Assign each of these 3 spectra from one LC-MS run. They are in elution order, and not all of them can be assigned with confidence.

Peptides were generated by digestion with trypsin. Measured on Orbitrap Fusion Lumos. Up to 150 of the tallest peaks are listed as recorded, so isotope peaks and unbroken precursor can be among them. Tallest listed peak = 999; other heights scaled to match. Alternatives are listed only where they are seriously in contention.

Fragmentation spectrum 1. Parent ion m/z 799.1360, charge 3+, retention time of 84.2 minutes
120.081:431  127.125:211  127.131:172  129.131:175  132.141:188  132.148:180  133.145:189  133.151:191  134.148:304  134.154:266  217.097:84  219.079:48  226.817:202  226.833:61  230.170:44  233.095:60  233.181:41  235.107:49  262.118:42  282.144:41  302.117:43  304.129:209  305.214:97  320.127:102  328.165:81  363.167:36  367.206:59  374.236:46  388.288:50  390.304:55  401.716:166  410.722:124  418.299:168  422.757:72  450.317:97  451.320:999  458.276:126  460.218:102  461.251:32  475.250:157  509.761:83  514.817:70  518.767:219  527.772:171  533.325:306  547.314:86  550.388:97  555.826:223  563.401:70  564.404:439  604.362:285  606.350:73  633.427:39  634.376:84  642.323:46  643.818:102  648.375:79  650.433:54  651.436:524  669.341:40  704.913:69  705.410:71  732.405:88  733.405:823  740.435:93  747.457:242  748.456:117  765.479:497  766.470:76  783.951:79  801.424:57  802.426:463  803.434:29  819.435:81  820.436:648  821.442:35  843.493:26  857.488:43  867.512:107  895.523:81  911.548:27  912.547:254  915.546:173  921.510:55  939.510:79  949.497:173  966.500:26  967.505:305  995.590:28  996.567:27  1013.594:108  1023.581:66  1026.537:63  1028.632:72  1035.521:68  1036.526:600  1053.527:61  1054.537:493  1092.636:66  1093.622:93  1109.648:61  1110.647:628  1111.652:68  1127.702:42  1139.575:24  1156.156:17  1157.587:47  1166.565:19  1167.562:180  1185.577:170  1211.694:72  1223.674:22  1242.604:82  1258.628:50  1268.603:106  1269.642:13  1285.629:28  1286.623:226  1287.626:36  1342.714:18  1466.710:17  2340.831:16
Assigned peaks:
451.32,y1 +K(+304.21)
550.39,y2 +V
766.47,y4 +SQ(+0.98)
867.51,y5 +T
1110.65,y8 +GSV
555.83,y8^2+
1211.69,y9 +T
606.35,y9^2+
634.38,b3 +(+304.21)-SLE
747.46,b4 +L
915.55,b6 +PA
1028.63,b7 +I
1127.70,b8 +V
748.46,y4-18
1092.64,y8-18
1093.62,y8-17
547.31,y8-17^2+
305.21,cleaved tag
127.13,reporter
127.13,reporter
129.13,reporter
132.14,reporter
132.15,reporter
133.15,reporter
133.15,reporter
134.15,reporter
134.15,reporter
1111.65,y8 M+1
Candidates, best first:
- (+304.21)-SLELPAIVGTGSVTSQ(+0.98)VK(+304.21)	favoured
Precursor neutral mass: 2394.386 Da

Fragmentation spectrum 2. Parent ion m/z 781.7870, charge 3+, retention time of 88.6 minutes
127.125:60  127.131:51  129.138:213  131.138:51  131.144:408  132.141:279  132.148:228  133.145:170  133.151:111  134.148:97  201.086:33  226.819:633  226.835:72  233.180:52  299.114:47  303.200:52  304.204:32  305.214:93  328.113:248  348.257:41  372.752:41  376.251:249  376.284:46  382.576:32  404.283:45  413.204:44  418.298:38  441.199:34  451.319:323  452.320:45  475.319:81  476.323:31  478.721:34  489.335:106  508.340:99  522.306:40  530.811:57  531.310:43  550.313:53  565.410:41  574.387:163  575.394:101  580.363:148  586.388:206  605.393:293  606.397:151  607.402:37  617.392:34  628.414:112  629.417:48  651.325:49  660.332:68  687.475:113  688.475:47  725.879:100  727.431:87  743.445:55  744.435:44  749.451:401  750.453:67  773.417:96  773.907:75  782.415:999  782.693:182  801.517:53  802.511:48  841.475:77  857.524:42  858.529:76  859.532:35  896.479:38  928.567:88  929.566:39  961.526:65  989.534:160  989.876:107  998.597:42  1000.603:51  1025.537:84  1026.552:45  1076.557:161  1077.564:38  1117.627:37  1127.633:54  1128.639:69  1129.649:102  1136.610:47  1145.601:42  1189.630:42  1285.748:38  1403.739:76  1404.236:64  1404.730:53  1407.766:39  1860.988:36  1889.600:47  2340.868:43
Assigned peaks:
628.41,y6
743.45,y7 +D
998.60,y10 +AAI
1127.63,y11 +E
404.28,b1 +(+304.21)-V
475.32,b2 +A
574.39,b3 +V
687.48,b4 +I
801.52,b6 +GG
858.53,b7 +G
961.53,y21-17^2+
376.28,a1
305.21,cleaved tag
127.13,reporter
127.13,reporter
129.14,reporter
131.14,reporter
131.14,reporter
132.14,reporter
132.15,reporter
133.15,reporter
133.15,reporter
134.15,reporter
476.32,b2 M+1
575.39,b3 M+1
629.42,y6 M+1
688.48,b4 M+1
859.53,b7 M+1
1128.64,y11 M+1
Candidates, best first:
- (+304.21)-VAVIGGGNSGVEAAIDLAGIVR with an M+1 precursor	probable
Theoretical neutral mass: 2341.3290 Da
Explained intensity: 29%
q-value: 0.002
Protein match: Alkyl hydroperoxide reductase, subunit F (ahpF, Q6MK91)
Protein positions: 360-381
Precursor neutral mass: 2342.339 Da (M+1 peak)

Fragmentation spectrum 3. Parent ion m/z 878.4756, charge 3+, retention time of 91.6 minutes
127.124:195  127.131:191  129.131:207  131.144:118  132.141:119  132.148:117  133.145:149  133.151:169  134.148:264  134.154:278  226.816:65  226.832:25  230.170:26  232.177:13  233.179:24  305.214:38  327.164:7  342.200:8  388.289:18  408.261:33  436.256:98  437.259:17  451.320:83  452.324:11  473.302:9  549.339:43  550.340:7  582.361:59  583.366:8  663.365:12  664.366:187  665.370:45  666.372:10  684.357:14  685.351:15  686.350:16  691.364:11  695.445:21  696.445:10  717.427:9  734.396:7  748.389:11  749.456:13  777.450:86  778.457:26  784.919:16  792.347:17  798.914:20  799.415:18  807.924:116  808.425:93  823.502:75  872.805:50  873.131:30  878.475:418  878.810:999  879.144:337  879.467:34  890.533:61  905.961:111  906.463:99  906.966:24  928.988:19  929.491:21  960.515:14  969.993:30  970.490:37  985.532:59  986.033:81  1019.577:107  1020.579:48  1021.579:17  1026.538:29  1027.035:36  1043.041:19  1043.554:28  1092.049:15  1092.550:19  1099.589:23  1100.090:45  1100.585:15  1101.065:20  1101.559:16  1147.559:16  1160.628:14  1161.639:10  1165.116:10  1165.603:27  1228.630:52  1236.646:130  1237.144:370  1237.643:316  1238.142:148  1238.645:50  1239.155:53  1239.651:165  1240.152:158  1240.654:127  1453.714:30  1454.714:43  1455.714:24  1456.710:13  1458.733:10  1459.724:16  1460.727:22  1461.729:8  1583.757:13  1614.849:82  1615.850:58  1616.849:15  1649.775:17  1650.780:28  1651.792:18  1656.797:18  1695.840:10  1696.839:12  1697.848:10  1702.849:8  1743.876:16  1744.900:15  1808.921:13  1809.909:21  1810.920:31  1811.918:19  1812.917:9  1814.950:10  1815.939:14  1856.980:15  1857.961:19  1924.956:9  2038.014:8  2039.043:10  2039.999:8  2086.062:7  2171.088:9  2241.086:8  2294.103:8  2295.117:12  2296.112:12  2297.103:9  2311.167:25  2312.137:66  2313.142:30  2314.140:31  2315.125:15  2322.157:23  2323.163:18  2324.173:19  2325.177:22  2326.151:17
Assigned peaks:
451.32,y1 +K(+304.21)
582.36,y2 +M
695.45,y3 +L
823.50,y4 +Q
960.52,y5 +D(+21.98)
1160.63,y7 +TV
1614.85,y11
807.92,y11^2+
1743.88,y12 +E
1856.98,y13 +L
928.99,y13^2+
985.53,y14^2+ +I
1043.04,y15^2+ +D
1099.59,y16^2+ +L
436.26,b1 +(+304.21)-M
549.34,b2 +L
664.37,b3 +D
777.45,b4 +I
890.53,b5 +L
1019.58,b6 +E
1810.92,b13
798.91,y11-18^2+
408.26,a1
749.46,a4
872.81,p-17^3+
878.48,p^3+
327.16,int PTQ
342.20,int LDI
305.21,cleaved tag
127.12,reporter
127.13,reporter
129.13,reporter
131.14,reporter
132.14,reporter
132.15,reporter
133.15,reporter
133.15,reporter
134.15,reporter
134.15,reporter
437.26,b1 M+1
452.32,y1 M+1
550.34,b2 M+1
583.37,y2 M+1
665.37,b3 M+1
666.37,b3 M+2
696.45,y3 M+1
778.46,b4 M+1
799.42,y11-18^2+ M+1
808.43,y11^2+ M+1
878.81,p^3+ M+1
879.14,p^3+ M+2
929.49,y13^2+ M+1
986.03,y14^2+ M+1
1020.58,b6 M+1
1021.58,b6 M+2
1100.09,y16^2+ M+1
1100.59,y16^2+ M+2
1161.64,y7 M+1
1615.85,y11 M+1
1616.85,y11 M+2
1811.92,b13 M+1
1812.92,b13 M+2
Candidates, best first:
- (+304.21)-MLDILEPTQQTVDQLMK(+304.21) plus a sodium ion in place of a proton (+21.982 Da), site not determined	probable
Protein match: Small ribosomal subunit protein uS10 (rpsJ, Q6MJ14)
Protein positions: 73-89
Precursor neutral mass: 2632.405 Da